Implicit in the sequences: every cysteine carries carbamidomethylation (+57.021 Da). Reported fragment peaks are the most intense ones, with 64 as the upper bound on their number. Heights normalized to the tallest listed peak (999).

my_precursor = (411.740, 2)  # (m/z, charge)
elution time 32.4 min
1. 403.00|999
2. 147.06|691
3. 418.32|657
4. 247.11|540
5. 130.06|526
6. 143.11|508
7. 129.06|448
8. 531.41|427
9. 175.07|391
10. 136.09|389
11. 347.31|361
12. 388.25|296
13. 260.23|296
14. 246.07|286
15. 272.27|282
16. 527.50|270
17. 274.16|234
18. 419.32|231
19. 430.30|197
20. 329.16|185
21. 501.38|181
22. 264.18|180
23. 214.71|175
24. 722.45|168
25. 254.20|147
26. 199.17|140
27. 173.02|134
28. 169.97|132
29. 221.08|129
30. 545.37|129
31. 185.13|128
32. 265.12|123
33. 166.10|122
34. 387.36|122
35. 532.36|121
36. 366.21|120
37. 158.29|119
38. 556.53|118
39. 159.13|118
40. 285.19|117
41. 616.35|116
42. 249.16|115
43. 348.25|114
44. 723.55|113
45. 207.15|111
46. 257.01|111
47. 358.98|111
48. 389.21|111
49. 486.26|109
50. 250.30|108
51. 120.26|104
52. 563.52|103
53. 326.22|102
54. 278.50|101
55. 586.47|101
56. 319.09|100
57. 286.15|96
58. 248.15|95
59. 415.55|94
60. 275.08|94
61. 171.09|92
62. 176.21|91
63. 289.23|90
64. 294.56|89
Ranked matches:
* QYIASLK: firm
Mods: none
Monoisotopic mass: 821.4647 Da
Protein: Probable malate:quinone oxidoreductase (mqo, A0A2N9AV24)
Organism: Methylorubrum extorquens
Interpreted peaks:
1. 403.00|999 <p-H2O++>
2. 147.06|691 <y1>
3. 418.32|657 <y4>
4. 247.11|540 <?>
5. 130.06|526 <?>
6. 143.11|508 <?>
7. 129.06|448 <y1-H2O>
8. 531.41|427 <y5>
9. 175.07|391 <?>
10. 136.09|389 <imm. Y>
11. 347.31|361 <y3>
12. 388.25|296 <b3-NH3>
13. 260.23|296 <y2>
14. 246.07|286 <?>
15. 272.27|282 <?>
16. 527.50|270 <?>
17. 274.16|234 <b2-H2O>
18. 419.32|231 <y4 M+1>
19. 430.30|197 <?>
20. 329.16|185 <?>
21. 501.38|181 <?>
22. 264.18|180 <a2>
23. 214.71|175 <?>
24. 722.45|168 <?>
25. 254.20|147 <?>
26. 199.17|140 <?>
27. 173.02|134 <?>
28. 169.97|132 <?>
29. 221.08|129 <?>
30. 545.37|129 <?>
31. 185.13|128 <?>
32. 265.12|123 <?>
33. 166.10|122 <?>
34. 387.36|122 <?>
35. 532.36|121 <y5 M+1>
36. 366.21|120 <?>
37. 158.29|119 <?>
38. 556.53|118 <?>
39. 159.13|118 <?>
40. 285.19|117 <?>
41. 616.35|116 <?>
42. 249.16|115 <?>
43. 348.25|114 <?>
44. 723.55|113 <?>
45. 207.15|111 <?>
46. 257.01|111 <?>
47. 358.98|111 <?>
48. 389.21|111 <b3-NH3 M+1>
49. 486.26|109 <?>
50. 250.30|108 <?>
51. 120.26|104 <?>
52. 563.52|103 <?>
53. 326.22|102 <?>
54. 278.50|101 <?>
55. 586.47|101 <?>
56. 319.09|100 <?>
57. 286.15|96 <?>
58. 248.15|95 <?>
59. 415.55|94 <?>
60. 275.08|94 <?>
61. 171.09|92 <?>
62. 176.21|91 <?>
63. 289.23|90 <?>
64. 294.56|89 <?>

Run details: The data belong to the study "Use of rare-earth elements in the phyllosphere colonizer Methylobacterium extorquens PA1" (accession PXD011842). Material from Methylorubrum extorquens PA1 was analysed. Experimental condition: strain: PA1; material: bacterial cells. Proteolysis: trypsin. Instrument: Orbitrap Fusion; fragmentation: HCD. Fragment m/z values are accurate only to about 0.5.